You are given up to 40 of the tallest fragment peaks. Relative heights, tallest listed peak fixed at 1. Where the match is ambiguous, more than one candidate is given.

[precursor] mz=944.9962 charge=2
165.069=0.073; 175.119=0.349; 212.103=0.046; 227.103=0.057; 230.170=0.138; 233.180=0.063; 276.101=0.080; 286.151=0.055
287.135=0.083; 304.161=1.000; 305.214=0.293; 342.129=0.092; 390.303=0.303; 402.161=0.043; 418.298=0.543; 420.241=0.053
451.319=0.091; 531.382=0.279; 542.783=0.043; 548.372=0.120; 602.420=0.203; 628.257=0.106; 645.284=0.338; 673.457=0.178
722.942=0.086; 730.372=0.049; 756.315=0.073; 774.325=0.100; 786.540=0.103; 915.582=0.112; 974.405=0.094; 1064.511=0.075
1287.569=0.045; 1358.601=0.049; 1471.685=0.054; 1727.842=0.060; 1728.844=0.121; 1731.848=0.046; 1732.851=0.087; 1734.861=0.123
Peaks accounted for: 175.119 -> y1 +R, 304.161 -> y2 +E, 645.284 -> y5 +PED, 774.325 -> y6 +E, 974.405 -> y8 +AE, 1287.569 -> y11 +ALE, 1358.601 -> y12 +A, 1471.685 -> y13 +L, 418.298 -> b1 +(tmtpro)-L, 531.382 -> b2 +L, 602.420 -> b3 +A, 673.457 -> b4 +A, 786.540 -> b5 +L, 915.582 -> b6 +E, 286.151 -> y2-H2O, 287.135 -> y2-NH3, 402.161 -> y3-NH3, 628.257 -> y5-NH3, 756.315 -> y6-H2O, 390.303 -> a1, 227.103 -> internal-EP, 342.129 -> internal-PED, 305.214 -> tag ion
Proposed sequence: (tmtpro)-LLAALEAEEPEDER [very high]
Elemental formula: C75[13C]7H134N18[15N]2O30 | Monoisotopic mass: 1887.9750 Da | Mass error: +1.5 ppm | Bonds covered: 10 of 13 | Protein match: Heterogeneous nuclear ribonucleoprotein U-like 1 (Hnrnpul1, D4A962) | Location: 33-46

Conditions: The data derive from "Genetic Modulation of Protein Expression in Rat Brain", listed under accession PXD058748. The sample was obtained from Rattus norvegicus. Recorded for this sample: material: whole brain. Proteins were subjected to digestion with trypsin. Instrument used: Orbitrap Fusion. Fragmentation used: HCD.